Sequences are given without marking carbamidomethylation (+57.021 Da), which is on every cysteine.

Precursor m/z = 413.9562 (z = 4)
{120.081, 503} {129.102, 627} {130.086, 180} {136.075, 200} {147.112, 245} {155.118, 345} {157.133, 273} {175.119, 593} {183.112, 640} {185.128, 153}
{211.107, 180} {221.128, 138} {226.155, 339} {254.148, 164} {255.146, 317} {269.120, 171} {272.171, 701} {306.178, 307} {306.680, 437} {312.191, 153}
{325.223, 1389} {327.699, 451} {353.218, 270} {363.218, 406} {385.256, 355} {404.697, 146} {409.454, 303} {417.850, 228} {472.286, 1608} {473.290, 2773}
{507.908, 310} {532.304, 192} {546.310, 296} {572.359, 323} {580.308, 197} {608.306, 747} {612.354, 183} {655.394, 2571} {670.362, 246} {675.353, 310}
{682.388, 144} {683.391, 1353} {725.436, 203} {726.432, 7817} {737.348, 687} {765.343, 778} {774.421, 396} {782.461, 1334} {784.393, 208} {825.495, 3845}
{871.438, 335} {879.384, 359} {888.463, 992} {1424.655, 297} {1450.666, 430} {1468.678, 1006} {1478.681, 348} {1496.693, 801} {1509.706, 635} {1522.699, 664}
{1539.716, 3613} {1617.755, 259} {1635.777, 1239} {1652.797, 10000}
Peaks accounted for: 175.12 is y1 +R, 546.31 is y4 +TNR, 675.35 is y5 +E, 774.42 is y6 +V, 888.46 is y7 +N, 1468.68 is y12, 1539.72 is y13 +A, 185.13 is b2 +LA, 765.34 is b7, 879.38 is b8 +N, 1478.68 is b13, 871.44 is y7-NH3, 1450.67 is y12-H2O, 1522.70 is y13-NH3, 254.15 is b3-H2O, 157.13 is a2, 737.35 is a7, 409.45 is prec-H2O++++, 1652.80 is prec
Peptide matches: {"LASINVENVETNRR with a calcium ion in place of two protons (+37.947 Da) (unlocalised)": "high"}

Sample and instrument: This one is from Arabidopsis thaliana. The sample: strain: Col-0; material: root; treatment: biotin 150 µM, 1 h; extract: streptavidin pull-down of biotinylated proteins. Cleavage enzyme: trypsin. The instrument used was Q Exactive HF. Peaks come from MaxQuant's processed lists, in which most multiply charged fragments are given as 1+.